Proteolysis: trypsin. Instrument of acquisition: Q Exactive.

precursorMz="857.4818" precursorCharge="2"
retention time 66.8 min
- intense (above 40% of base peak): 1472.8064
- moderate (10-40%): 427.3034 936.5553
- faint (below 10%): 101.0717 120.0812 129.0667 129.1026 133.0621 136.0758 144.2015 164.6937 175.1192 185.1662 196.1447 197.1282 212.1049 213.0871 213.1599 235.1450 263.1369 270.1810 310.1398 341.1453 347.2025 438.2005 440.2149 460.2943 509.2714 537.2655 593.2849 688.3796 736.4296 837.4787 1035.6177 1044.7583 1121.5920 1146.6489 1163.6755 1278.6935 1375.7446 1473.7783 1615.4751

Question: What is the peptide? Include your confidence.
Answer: QIPPDQVVTYILTAR (0.99)

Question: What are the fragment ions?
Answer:
a1 101.0717
imm. Y 136.0758
y1 175.1192
internal PD 213.0871
internal PPD 310.1398
internal PDQ 341.1453
y3 347.2025
internal PDQV 440.2149
y4 460.2943
internal PPDQV 537.2655
y12++ 688.3796
y6 736.4296
y7 837.4787
y8 936.5553
y9 1035.6177
y10-NH3 1146.6489
y10 1163.6755
y11 1278.6935
y12 1375.7446
y13 1472.8064

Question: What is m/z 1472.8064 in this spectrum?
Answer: The peak at m/z 1472.8064 belongs to y13, i.e. the last 13 residues (PPDQVVTYILTAR), charge 1+.

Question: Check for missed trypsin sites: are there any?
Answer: Zero.